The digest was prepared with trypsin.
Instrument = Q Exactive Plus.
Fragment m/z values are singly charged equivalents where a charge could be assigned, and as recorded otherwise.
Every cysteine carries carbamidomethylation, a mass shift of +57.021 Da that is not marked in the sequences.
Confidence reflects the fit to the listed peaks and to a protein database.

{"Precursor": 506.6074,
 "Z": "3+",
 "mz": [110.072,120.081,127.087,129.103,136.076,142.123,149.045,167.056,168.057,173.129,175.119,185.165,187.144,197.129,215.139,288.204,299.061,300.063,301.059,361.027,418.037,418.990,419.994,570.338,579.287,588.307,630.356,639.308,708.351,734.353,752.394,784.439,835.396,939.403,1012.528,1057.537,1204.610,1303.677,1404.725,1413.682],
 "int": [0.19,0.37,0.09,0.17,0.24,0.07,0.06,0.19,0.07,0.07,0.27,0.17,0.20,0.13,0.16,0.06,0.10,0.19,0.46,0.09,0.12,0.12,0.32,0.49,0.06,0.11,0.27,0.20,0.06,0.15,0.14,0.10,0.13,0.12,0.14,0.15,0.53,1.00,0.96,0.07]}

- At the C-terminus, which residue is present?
  Arginine, R.

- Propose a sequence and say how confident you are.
  * ITVFSERDPANIR: near certain, 99%

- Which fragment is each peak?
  [(120.081, "imm. F"), (175.119, "y1"), (187.144, "a2"), (197.129, "b2-18"), (215.139, "b2"), (288.204, "y2"), (570.338, "y5"), (1057.537, "y9"), (1204.610, "y10"), (1303.677, "y11"), (1404.725, "y12")]

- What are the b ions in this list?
  b2.

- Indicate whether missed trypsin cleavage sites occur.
  missed=1; after R7.